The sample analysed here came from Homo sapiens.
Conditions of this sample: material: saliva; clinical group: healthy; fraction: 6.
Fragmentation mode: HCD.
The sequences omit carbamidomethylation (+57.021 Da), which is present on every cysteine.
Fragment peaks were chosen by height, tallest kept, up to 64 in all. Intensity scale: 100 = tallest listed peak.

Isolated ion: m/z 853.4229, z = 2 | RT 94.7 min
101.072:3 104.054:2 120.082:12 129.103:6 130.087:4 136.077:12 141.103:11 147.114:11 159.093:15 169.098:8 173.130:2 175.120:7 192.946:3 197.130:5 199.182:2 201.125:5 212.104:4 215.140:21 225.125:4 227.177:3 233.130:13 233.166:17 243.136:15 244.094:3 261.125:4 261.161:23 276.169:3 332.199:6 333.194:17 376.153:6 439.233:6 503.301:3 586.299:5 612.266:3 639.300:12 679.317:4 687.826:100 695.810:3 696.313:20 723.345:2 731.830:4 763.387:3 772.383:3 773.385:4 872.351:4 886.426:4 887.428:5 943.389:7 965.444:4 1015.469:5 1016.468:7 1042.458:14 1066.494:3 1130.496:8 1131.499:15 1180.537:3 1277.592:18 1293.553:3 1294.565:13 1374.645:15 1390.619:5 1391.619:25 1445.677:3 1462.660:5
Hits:
#1 IFAPPNTSDMEAVWK (confidence 99%)
Modifications: none; Calculated monoisotopic mass: 1704.8181 Da; Error: +7.7 ppm; Intensity explained: 53%; Measured neutral mass: 1704.831 Da; Order not fixed by the main ion series: I1-F2, S8-D9, M10-E11, A12-V13
Peaks accounted for: 104.054: imm M | 120.082: imm F | 129.103: y1-H2O | 130.087: y1-NH3 | 141.103: internal AP-CO | 147.114: y1 | 159.093: imm W | 169.098: internal AP | 212.104: internal PN | 233.166: a2 | 261.161: b2 | 332.199: b3 | 333.194: y2 | 503.301: y4 | 612.266: internal PPNTSD | 639.300: y11²⁺ | 679.317: y12-NH3²⁺ | 687.826: y12²⁺ | 723.345: y13²⁺ | 763.387: y6 | 965.444: y8 | 1066.494: y9 | 1180.537: y10 | 1277.592: y11 | 1374.645: y12 | 1445.677: y13